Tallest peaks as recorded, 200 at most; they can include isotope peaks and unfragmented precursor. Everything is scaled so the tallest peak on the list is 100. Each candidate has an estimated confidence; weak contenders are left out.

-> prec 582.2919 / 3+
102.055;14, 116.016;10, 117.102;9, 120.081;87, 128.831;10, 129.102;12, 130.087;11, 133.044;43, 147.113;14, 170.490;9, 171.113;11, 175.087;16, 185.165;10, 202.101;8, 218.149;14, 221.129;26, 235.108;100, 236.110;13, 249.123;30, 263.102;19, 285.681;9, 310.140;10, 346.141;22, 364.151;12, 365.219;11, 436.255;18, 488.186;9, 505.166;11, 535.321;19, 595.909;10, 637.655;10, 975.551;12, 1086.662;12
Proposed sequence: DFTFVC[+57.0215]PTEIVAFAK (very strong)
PTMs: carbamidomethylation on C6
Chemical formula: C82H121N17O23S
Theoretical neutral mass: 1743.8542 Da
Precursor mass error: -0.2 ppm
Intensity explained: 77%
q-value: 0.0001
From protein: Alkyl hydroperoxide reductase C (H16_A1460, Q0KBM6)
Protein positions: 52-66
Taxon: Cupriavidus necator
Observed mass: 1743.854 Da
Assigned peaks: 102.06 imm. E, 120.08 imm. F, 129.10 y1-18, 130.09 y1-17, 133.04 imm. C(cam), 147.11 y1, 171.11 VA internal, 218.15 y2, 221.13 FT-28 internal, 235.11 a2, 236.11 a2 iso1, 249.12 FT internal, 263.10 b2, 346.14 b3-18, 364.15 b3, 365.22 y3, 436.26 y4, 535.32 y5, 975.55 y9

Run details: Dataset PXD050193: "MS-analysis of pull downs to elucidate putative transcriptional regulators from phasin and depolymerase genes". Organism of origin: Cupriavidus necator H16. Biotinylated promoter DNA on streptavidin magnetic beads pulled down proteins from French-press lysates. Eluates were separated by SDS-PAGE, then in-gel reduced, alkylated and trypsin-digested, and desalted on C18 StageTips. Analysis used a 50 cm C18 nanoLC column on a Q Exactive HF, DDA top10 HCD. Experimental condition: strain: Re2058/pCB113 (derived from H16); material: promoter pull-down eluate from crude protein extract; medium: mineral salts medium with canola oil and urea; treatment: promoter DNA pull-down. Cleaved with trypsin. Instrument: Q Exactive HF. Fragments with a clear isotope pattern were recalculated as singly charged ions.